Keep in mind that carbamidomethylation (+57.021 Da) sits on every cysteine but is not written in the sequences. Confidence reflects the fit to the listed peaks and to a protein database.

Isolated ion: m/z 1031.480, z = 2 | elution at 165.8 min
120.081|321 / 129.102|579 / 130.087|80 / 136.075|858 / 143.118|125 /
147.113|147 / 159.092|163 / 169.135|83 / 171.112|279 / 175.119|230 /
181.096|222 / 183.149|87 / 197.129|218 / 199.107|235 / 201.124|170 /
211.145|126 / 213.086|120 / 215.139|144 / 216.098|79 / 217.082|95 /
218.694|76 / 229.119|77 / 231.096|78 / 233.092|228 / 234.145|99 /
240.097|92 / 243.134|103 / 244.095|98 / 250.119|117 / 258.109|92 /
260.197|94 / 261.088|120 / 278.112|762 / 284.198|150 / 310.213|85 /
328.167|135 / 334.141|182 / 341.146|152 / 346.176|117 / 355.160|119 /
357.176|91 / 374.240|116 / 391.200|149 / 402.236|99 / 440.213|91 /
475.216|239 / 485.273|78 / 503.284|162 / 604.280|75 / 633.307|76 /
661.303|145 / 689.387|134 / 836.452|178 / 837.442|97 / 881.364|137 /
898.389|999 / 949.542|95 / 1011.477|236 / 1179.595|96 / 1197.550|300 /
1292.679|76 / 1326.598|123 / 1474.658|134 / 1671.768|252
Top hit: YNLPTFEWLPMTCAYR - 0.90
Mods: only the fixed ones | Chemical formula: C96H136N22O25S2 | Share of listed intensity explained: 51% | Cleavages seen: 7 of 15 | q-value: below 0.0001 | Protein: UPF0260 protein PMI1174 (PMI1174, B4EVW1) | Position in protein: 78-93 | Taxon: Proteus mirabilis | Observed mass: 2060.945 Da
Interpreted peaks:
120.081,F immonium
136.075,Y immonium
159.092,W immonium
175.119,y1
181.096,int PT-H2O
183.149,int LP-CO
199.107,int PT
211.145,int LP
250.119,a2
261.088,b2-NH3
278.112,b2
328.167,int PTF-H2O
346.176,int PTF
391.200,b3
475.216,int PTFE
881.364,y7-NH3
898.389,y7
1011.477,y8
1197.550,y9
1326.598,y10
1671.768,y13
Further peaks fit a co-eluting peptide: GLLTEEQLDDIFSVENLK [z=2] - y1 147.113, b2 171.112, y2 260.197, b3 284.198, y3 374.240, y4 503.284, y6 689.387, y7 836.452, y8 949.542, y10 1179.595, y11 1292.679

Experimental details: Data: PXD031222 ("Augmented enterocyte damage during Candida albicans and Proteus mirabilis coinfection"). Species in the dataset: Candida albicans and Proteus mirabilis HI4320. Conditions of this sample: strain: HI4320; medium: KBM cell culture medium; treatment: none (unconditioned medium); time: 5 h. The digestion used trypsin. MS used: Q Exactive HF.